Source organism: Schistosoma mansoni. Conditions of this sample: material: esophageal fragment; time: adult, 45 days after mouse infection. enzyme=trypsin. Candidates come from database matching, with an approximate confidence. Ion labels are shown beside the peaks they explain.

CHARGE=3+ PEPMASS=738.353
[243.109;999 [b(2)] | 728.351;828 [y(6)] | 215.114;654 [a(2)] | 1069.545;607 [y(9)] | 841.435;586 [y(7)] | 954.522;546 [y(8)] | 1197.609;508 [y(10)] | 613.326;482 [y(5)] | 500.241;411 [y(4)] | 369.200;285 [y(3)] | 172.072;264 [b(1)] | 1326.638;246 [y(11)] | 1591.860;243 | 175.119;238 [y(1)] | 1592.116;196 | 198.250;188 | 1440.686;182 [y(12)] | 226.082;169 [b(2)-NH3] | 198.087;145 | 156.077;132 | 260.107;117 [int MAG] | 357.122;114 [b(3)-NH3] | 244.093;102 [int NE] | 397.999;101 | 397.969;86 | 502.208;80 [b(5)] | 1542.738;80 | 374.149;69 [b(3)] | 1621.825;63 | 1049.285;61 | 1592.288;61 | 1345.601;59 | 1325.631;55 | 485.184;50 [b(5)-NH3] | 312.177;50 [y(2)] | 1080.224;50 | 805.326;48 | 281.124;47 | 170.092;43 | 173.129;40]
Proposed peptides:
1. (+57.02)-NAMAGLGTNEQDLIDIMGHR, high, 85%
Mods: carbamidomethylation on the N-terminus | Formula: C90H149N29O32S2 | Matched intensity: 82% | Backbone bonds with an ion: 16 of 19 | Source protein: Annexin (G4VI62) | Neutral mass: 2212.037 Da | Order taken from the database: A4-G5, L6-T8